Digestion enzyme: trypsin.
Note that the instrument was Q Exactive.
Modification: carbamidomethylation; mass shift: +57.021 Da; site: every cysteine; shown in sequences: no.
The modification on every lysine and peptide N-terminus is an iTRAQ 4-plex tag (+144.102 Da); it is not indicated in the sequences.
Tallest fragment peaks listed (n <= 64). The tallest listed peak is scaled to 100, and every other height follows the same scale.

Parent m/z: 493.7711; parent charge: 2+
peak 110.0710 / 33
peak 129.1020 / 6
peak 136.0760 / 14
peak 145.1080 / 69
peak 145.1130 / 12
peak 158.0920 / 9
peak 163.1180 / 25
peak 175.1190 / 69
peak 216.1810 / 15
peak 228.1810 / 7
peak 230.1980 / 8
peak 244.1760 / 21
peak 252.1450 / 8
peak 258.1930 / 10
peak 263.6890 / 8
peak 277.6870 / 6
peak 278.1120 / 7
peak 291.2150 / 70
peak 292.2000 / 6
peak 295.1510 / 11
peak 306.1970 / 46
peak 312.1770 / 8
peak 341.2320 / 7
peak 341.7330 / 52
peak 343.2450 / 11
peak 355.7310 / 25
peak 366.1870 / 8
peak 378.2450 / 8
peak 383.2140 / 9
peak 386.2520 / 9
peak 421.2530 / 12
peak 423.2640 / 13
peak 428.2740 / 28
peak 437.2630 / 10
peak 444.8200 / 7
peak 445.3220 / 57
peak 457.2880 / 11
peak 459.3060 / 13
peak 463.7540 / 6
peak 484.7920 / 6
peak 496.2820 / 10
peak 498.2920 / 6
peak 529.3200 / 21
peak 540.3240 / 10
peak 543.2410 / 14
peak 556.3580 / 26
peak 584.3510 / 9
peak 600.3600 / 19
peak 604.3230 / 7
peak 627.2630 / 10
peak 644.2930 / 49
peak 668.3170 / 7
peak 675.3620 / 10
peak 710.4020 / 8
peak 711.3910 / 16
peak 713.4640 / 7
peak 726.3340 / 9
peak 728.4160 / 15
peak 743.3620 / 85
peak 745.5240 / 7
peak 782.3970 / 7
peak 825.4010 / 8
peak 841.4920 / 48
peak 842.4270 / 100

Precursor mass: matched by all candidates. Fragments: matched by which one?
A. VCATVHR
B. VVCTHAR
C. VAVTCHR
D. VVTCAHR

It is D, VVTCAHR. The number of matched b and y ions is 5 for A, 7 for B, 5 for C and 10 for D.

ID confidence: very strong
Assigned peaks: 110.0710: immonium H, 145.1080: intact tag, 158.0920: y1-NH3, 175.1190: y1, 216.1810: a1, 244.1760: b1, 295.1510: y2-NH3, 312.1770: y2, 343.2450: b2, 366.1870: y3-NH3, 383.2140: y3, 543.2410: y4, 604.3230: b4, 627.2630: y5-NH3, 644.2930: y5, 675.3620: b5, 726.3340: y6-NH3, 743.3620: y6